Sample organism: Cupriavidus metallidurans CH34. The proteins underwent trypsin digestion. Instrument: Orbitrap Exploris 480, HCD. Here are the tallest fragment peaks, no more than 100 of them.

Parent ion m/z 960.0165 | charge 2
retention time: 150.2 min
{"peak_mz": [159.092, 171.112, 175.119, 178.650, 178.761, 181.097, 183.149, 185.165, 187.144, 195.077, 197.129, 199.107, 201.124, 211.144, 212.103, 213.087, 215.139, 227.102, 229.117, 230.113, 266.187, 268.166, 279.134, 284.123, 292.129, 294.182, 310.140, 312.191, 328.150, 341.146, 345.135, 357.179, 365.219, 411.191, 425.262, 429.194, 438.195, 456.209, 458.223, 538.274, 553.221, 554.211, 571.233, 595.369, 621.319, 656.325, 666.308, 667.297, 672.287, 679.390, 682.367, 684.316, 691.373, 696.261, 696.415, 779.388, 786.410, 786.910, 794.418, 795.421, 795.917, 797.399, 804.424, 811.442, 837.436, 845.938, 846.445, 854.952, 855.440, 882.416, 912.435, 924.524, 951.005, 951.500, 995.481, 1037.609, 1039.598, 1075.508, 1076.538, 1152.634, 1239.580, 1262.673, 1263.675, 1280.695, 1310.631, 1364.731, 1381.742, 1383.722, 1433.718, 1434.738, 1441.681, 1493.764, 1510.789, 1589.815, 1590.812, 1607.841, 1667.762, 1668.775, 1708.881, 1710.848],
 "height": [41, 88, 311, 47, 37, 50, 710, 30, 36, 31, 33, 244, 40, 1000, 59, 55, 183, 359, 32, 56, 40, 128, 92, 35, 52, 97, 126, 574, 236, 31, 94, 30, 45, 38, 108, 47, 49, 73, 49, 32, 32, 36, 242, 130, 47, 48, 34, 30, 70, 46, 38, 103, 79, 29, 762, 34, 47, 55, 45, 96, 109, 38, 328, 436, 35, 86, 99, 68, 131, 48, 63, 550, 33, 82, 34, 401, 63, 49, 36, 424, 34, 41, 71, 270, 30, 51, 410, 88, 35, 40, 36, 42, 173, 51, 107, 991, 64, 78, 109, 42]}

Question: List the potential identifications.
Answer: PLTPETQDIIDTGLLHR (prob. 99%)

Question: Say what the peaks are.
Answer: 175.119 y1 | 425.262 y3 | 595.369 y5 | 696.415 y6 | 811.442 y7 | 924.524 y8 | 1037.609 y9 | 1152.634 y10 | 1280.695 y11 | 1381.742 y12 | 691.373 y12^2+ | 1510.789 y13 | 804.424 y14^2+ | 1708.881 y15 | 854.952 y15^2+ | 211.144 b2 | 312.191 b3 | 882.416 b8 | 1607.841 b15 | 679.390 y6-NH3 | 794.418 y7-NH3 | 1262.673 y11-H2O | 1263.675 y11-NH3 | 682.367 y12-H2O^2+ | 1493.764 y13-NH3 | 795.421 y14-H2O^2+ | 795.917 y14-NH3^2+ | 845.938 y15-H2O^2+ | 294.182 b3-H2O | 621.319 b6-H2O | 1590.812 b15-NH3 | 183.149 a2 | 951.005 prec-H2O^2+ | 951.500 prec-NH3^2+ | 171.112 internal GL | 181.097 internal TP-H2O | 187.144 internal LT-CO | 197.129 internal LT-H2O | 199.107 internal TP | 201.124 internal DI-CO | 212.103 internal TQ-H2O | 215.139 internal LT | 227.102 internal PE | 229.117 internal DI | 230.113 internal TQ | 310.140 internal TPE-H2O | 328.150 internal TPE | 357.179 internal QDI | 429.194 internal TPET | 456.209 internal PETQ | 458.223 internal TQDI | 571.233 internal PETQD | 684.316 internal PETQDI | 846.445 y15-H2O^2+ M+1